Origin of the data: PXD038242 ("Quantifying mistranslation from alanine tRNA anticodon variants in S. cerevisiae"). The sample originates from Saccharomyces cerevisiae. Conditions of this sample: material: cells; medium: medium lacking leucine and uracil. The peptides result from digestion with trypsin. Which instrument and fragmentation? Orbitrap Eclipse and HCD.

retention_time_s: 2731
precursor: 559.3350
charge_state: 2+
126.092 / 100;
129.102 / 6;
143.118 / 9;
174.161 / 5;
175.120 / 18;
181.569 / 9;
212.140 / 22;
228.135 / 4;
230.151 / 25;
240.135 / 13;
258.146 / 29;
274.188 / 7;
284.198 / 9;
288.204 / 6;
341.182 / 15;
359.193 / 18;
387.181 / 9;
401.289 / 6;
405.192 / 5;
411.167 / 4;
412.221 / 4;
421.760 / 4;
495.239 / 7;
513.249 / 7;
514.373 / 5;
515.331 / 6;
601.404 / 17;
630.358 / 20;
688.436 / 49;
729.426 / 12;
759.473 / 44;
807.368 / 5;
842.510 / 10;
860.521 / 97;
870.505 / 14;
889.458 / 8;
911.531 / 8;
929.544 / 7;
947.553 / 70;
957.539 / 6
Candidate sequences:
- K(+42.01)STASSLLLR (99%)
PTMs: acetylation on K1
Stretches of unproven order: none
Assigned peaks:
175.120 y1
288.204 y2
401.289 y3
514.373 y4
601.404 y5
688.436 y6
759.473 y7
860.521 y8
947.553 y9
258.146 b2
359.193 b3
842.510 y8-18
421.760 y8-18^2
929.544 y9-18
240.135 b2-18
341.182 b3-18
412.221 b4-18
143.118 a1
230.151 a2
126.092 imm. K(ac)-17